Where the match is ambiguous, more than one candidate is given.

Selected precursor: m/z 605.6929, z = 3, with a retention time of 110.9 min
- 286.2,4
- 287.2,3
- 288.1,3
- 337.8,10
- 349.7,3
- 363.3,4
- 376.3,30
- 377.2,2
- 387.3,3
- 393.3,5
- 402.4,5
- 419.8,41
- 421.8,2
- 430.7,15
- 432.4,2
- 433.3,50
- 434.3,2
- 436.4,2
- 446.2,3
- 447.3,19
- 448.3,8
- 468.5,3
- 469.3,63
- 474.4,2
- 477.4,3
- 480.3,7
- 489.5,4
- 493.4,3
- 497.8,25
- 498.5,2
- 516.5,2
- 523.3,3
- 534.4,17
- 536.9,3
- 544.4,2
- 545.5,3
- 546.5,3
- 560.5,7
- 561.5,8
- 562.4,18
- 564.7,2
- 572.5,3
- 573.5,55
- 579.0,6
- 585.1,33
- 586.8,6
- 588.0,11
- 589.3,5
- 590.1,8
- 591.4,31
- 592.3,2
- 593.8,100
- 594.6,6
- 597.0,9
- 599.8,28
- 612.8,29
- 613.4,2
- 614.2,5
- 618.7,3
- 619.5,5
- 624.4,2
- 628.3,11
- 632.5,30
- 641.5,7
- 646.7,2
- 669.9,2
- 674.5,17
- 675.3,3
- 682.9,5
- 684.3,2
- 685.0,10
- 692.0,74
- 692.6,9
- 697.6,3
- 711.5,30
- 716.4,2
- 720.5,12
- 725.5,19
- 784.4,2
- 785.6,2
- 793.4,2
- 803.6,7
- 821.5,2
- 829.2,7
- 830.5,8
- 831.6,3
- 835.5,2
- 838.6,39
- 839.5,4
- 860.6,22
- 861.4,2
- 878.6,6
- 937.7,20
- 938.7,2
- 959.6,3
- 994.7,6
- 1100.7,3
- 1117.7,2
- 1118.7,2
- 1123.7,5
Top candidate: (tmt)-GEPVLLVGETGTGK(tmt), 0.99
Error: +0.7 ppm; Bond coverage: 9 of 13; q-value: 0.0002; Stretches of unproven order: G1-L5
Annotated peaks: {"y1": 376.3, "y2": 433.3, "y3": 534.4, "y4": 591.4, "y6": 821.5, "y7": 878.6, "b5": 725.5, "b6": 838.6, "b6²⁺": 419.8, "b7": 937.7, "b7²⁺": 469.3, "b8": 994.7, "b8²⁺": 497.8, "b9": 1123.7, "b9²⁺": 562.4, "b10²⁺": 612.8, "b12²⁺": 692.0, "b13²⁺": 720.5, "y5-H2O": 674.5, "b11-H2O²⁺": 632.5, "b13-H2O²⁺": 711.5, "precursor-H2O³⁺": 599.8, "y1 13C": 377.2, "y2 13C": 434.3, "y4 13C": 592.3, "y5-H2O 13C": 675.3, "b6 13C": 839.5, "b7 13C": 938.7}

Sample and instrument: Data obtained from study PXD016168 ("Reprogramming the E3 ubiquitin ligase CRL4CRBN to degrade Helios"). Sample origin: Homo sapiens. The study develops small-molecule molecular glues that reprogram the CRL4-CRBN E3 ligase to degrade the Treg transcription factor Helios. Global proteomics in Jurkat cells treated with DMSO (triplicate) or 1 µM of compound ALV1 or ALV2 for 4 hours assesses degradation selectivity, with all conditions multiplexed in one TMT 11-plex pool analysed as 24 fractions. The sample: run type: fraction series; strain: Jurkat; material: cells; health: T-cell acute lymphoblastic leukemia cell line; time: 4 hours; tmt channels: vehicle (DMSO) x3, ALV1 1 µM, ALV2 1 µM; fraction: 18. Protein digestion was performed with trypsin. Recorded with CID fragmentation (instrument: Orbitrap Fusion Lumos). Fragments were measured at unit resolution, so match them within 0.5 m/z.